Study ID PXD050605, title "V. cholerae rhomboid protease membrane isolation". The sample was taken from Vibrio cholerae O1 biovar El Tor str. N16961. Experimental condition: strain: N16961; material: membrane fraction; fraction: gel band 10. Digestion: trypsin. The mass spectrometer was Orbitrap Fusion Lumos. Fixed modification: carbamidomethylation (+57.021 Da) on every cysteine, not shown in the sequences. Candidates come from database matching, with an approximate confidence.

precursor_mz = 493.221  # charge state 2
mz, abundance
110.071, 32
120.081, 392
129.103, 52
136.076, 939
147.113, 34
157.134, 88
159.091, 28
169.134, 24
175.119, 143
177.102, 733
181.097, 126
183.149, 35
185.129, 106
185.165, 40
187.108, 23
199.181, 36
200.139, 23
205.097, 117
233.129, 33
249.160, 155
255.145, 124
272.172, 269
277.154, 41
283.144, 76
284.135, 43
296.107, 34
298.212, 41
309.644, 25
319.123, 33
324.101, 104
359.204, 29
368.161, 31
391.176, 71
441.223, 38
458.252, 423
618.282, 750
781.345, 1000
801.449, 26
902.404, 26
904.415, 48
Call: GFYCWPR (99%)
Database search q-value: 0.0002
From protein: Outer membrane lipoprotein Slp, putative (VC_1987, Q9KQL1)
Position in protein: 182-188
Precursor neutral mass: 984.427 Da
Peak annotations: y1+ (175.119), y2+ (272.172), y3+ (458.252), y4+ (618.282), y4++ (309.644), y5+ (781.345), y5++ (391.176), b2+ (205.097), b3+ (368.161), y2-NH3+ (255.145), y3-NH3+ (441.223), a2+ (177.102), YC-CO internal (296.107), YC internal (324.101), imm(F) (120.081), imm(Y) (136.076), imm(W) (159.091)